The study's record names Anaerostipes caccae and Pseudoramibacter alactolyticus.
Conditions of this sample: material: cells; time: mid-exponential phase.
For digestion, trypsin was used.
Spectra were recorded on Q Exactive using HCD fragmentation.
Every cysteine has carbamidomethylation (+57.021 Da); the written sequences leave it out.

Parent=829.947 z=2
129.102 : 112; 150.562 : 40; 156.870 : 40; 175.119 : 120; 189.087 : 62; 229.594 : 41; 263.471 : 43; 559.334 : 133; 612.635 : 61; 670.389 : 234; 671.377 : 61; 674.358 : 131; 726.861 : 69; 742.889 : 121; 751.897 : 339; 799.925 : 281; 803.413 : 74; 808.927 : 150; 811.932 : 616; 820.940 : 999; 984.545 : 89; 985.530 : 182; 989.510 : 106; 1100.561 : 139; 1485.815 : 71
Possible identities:
1. RVVVTDISDDRVER 90%
Modified residues: none
Formula: C68H119N23O25
Monoisotopic mass: 1657.8747 Da
Intensity explained: 58%
Source protein: GroES-like protein (ANACAC_00867, B0MBE0)
Residues: 214-227
Measured neutral mass: 1657.879 Da
Residues the ladder does not order: V2-D6, I7-D9, R11-E13
Peak annotations: 175.119 -> y1 | 559.334 -> y4 | 670.389 -> b6 | 674.358 -> y5 | 742.889 -> b13(2+) | 751.897 -> y13(2+) | 820.940 -> prec-H2O(2+) | 985.530 -> b9 | 989.510 -> y8 | 1100.561 -> b10